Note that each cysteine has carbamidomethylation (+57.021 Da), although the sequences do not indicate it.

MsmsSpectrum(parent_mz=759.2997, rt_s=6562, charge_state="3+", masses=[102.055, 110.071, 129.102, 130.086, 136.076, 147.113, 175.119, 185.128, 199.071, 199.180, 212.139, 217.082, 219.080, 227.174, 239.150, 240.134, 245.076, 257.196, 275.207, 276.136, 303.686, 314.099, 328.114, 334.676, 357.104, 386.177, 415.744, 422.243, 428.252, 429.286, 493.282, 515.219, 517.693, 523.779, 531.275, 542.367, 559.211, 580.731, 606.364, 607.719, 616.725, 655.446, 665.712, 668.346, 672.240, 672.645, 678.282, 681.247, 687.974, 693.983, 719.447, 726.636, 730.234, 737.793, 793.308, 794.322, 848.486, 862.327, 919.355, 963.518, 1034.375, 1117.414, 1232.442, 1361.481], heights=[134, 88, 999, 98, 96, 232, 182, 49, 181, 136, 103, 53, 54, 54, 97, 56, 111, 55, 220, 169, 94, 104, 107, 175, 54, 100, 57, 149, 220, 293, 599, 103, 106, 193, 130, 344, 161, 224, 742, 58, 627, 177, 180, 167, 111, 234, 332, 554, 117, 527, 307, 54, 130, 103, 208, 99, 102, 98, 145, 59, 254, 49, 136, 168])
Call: NDREYDS[+79.9663]GDT[+79.9663]DEIIAM[+15.9949]KK (99%)
Formula: C86H140N24O42P2S; Monoisotopic mass: 2274.8753 Da; Mass error: +0.9 ppm; Bonds covered: 12 of 17; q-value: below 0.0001; Source protein: Nucleolar protein 8 (NOL8, Q76FK4); Position in protein: 372-389; Taxon: Homo sapiens; Precursor neutral mass: 2274.877 Da; Order taken from the database: N1-R3, S7-T10
Fragment assignments: 102.055 Imm-E; 129.102 y1-H2O; 130.086 y1-NH3; 136.076 Imm-Y; 147.113 y1; 257.196 y2-H2O; 275.207 y2; 303.686 y5^2; 386.177 b3; 415.744 y7-H2O^2; 422.243 y3; 493.282 y4; 515.219 b4; 517.693 b9-H3PO4^2; 523.779 y9-H3PO4^2; 542.367 y5-CH4SO; 606.364 y5; 655.446 y6-CH4SO; 665.712 b11-H3PO4^2; 678.282 b5; 719.447 y6; 726.636 precursor-H3PO4^3; 730.234 b12-H3PO4^2; 793.308 b6; 848.486 y7; 862.327 b7-H3PO4; 919.355 b8-H3PO4; 963.518 y8; 1034.375 b9-H3PO4

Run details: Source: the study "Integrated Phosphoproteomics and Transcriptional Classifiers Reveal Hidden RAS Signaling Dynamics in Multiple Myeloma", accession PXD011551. The sample analysed here came from Homo sapiens. Digestion of the proteins employed trypsin. Acquisition: HCD on Q Exactive Plus.